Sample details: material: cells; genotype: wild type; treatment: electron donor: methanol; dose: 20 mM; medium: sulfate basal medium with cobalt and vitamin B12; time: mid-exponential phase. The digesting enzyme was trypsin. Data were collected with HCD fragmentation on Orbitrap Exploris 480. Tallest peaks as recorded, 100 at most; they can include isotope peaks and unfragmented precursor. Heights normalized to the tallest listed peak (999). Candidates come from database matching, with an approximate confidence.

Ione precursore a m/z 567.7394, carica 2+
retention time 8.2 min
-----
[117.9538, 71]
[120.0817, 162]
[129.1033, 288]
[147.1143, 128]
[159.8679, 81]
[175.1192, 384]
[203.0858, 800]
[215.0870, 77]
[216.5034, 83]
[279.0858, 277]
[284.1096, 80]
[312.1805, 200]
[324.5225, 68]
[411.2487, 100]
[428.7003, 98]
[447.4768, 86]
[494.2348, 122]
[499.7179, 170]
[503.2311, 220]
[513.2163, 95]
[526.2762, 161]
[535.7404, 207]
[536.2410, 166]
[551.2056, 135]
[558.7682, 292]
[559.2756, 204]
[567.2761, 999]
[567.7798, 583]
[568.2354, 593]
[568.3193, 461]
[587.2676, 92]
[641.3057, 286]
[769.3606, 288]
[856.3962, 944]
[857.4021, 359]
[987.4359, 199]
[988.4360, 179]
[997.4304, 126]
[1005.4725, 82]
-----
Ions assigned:
mz,ion
175.12,y1+
312.18,y2+
411.25,y3+
526.28,y4+
641.31,y5+
769.36,y6+
856.40,y7+
428.70,y7++
987.44,y8+
279.09,b2+
215.09,b2-CH4SO+
535.74,parent-CH4SO++
536.24,parent-CH4SO++ iso1
857.40,y7+ iso1
988.44,y8+ iso1
Peptide: M[Oxidation]MSQDDVHR 90% or MM[Oxidation]SQDDVHR 10%
Localization is not certain.
Molecular formula: C43H71N15O17S2
Calculated mass: 1133.4594 Da
Precursor error: +4.3 ppm
Matched intensity: 39%
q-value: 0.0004
Protein match: Chemotaxis protein CheA (C3Y92_11455, A0A4V0YQX3)